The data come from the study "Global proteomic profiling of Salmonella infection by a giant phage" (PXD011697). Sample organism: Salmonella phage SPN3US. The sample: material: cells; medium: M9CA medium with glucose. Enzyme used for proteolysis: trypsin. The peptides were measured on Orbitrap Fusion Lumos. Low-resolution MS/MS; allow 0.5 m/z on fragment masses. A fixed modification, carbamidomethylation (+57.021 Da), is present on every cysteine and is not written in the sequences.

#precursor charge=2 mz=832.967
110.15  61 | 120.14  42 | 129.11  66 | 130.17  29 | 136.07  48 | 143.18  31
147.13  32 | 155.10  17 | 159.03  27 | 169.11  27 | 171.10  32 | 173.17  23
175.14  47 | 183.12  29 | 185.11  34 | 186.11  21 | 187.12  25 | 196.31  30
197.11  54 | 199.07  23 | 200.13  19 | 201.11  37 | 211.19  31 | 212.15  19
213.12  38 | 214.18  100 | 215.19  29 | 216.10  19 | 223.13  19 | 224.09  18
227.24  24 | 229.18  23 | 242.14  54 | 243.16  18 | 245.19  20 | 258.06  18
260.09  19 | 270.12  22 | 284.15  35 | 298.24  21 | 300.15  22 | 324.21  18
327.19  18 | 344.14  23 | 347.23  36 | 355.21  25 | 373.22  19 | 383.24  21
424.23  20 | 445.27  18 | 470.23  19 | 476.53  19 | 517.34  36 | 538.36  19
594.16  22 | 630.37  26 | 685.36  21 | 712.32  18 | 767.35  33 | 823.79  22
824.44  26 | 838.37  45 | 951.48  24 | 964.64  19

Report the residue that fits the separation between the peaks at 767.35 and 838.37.
Between the peaks lies a gap of 71.02, matching alanine (A), for which the residue mass is 71.04.

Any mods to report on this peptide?
Nope.

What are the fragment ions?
{"147.13": "y1", "260.09": "y2", "347.23": "y3", "517.34": "y5", "630.37": "y6", "767.35": "y7", "838.37": "y8", "951.48": "y9", "476.53": "y9++", "242.14": "b2", "355.21": "b3", "470.23": "b4", "129.11": "y1-H2O", "214.18": "a2", "327.19": "a3", "110.15": "imm(H)"}

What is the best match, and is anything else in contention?
- QILDDELAHLGISLK | 98%

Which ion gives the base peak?
The signal at m/z 214.18 is annotated a2: the first 2 residues (QI), charge 1+, minus CO.

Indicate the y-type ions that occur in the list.
y1, y2, y3, y5, y6, y7, y8 and y9.

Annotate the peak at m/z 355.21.
The ion at m/z 355.21 is b3, corresponding to the first 3 residues (QIL), charge 1+.